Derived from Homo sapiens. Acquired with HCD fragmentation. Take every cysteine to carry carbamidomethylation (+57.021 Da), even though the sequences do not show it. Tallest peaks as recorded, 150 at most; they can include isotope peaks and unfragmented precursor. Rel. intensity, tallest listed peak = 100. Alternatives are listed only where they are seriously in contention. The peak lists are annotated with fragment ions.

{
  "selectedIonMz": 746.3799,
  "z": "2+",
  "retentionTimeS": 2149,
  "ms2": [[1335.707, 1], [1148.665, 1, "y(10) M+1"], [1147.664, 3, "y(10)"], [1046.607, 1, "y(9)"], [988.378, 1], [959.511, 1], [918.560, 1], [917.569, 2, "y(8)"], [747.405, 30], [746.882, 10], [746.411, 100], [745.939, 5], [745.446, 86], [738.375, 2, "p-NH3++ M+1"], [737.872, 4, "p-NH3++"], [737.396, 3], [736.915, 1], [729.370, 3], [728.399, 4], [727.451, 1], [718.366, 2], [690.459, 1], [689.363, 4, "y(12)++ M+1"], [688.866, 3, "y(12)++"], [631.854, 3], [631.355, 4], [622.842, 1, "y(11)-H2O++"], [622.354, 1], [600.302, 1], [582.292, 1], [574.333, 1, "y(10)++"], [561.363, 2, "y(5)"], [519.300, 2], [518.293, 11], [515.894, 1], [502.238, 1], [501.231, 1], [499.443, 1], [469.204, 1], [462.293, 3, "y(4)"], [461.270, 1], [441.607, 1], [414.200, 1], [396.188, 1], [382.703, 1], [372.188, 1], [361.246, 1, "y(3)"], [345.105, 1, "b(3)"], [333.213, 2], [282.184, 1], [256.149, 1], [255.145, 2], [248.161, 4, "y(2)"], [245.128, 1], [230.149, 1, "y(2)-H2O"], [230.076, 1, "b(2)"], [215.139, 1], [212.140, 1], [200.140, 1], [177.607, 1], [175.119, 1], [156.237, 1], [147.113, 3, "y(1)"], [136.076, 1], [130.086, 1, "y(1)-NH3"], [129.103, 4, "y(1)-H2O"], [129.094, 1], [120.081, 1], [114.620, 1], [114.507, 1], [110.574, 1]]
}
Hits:
1) DNN[Deamidated]TEDLKVTITK, probability 65%
2) DN[Deamidated]NTEDLKVTITK, probability 35%
The fragments leave the site open.
Protein's organism: Homo sapiens
Observed mass: 1490.745 Da